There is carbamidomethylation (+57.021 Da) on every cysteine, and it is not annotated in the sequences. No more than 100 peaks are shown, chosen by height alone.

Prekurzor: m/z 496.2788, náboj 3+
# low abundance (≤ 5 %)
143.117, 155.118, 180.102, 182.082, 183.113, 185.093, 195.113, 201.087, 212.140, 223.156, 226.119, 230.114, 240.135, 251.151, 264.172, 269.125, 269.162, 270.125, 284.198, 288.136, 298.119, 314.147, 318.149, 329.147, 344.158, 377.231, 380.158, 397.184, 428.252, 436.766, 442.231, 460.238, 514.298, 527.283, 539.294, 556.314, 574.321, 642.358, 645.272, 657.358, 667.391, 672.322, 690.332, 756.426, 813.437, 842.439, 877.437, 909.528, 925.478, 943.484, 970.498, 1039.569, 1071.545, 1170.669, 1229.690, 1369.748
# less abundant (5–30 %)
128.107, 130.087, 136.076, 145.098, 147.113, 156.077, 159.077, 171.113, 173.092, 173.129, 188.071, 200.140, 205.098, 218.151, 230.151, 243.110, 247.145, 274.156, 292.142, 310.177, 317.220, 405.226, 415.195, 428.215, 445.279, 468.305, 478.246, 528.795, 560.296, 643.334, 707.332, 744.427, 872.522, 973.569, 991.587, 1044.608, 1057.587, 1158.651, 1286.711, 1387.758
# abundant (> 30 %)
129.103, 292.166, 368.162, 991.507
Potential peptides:
* VTGANATKVAEQVAK (very high)
Modifications: none
Molecular formula: C63H111N19O22
Explained intensity: 38%
Backbone bonds with an ion: 13 of 14
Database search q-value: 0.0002
Source protein: Probable electron transfer flavoprotein subunit alpha, mitochondrial (F27D4.1, Q93615)
Protein positions: 56-70
Residues the ladder does not order: V9-A10
Identified fragments:
* 147.11 = y1+
* 218.15 = y2+
* 317.22 = y3+
* 445.28 = y4+
* 574.32 = y5+
* 744.43 = y7+
* 872.52 = y8+
* 436.77 = y8++
* 973.57 = y9+
* 1044.61 = y10+
* 1158.65 = y11+
* 1229.69 = y12+
* 1286.71 = y13+
* 1387.76 = y14+
* 129.10 = y1-H2O+
* 130.09 = y1-NH3+
* 200.14 = y2-H2O+
* 428.25 = y4-NH3+
* 556.31 = y5-H2O+
* 514.30 = y10-NH3++
* 1369.75 = y14-H2O+
* 183.11 = b2-H2O+
* 240.14 = b3-H2O+
* 173.13 = a2+
* 230.15 = a3+
* 230.11 = int. TGA
* 243.11 = int. GAN
* 314.15 = int. GANA
* 329.15 = int. AEQ
* 344.16 = int. TGAN
* 428.22 = int. VAEQ

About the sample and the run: Source organism: Caenorhabditis elegans. Meiotic nuclei isolated from young adults; anti-HA immunoprecipitation of SYP-4::HA, SDS-PAGE, in-gel trypsin or chymotrypsin digestion; nanoLC C18 (HSS T3) coupled to Orbitrap Fusion Lumos, positive mode, data-dependent MS/MS; Mascot search with phospho (STY). Experimental condition: strain: syp-4::ha(ie29); gfp::cosa-1(meIs8); genotype: HA-tagged SYP-4, GFP-tagged COSA-1; material: meiotic nuclei from germline; time: young adult (48 hours after L1); medium: peptone-enriched nematode growth medium with E. coli OP50; treatment: bait: anti-HA antibody (SYP-4::HA); extract: anti-HA immunoprecipitation, in-gel digestion. Protease: chymotrypsin.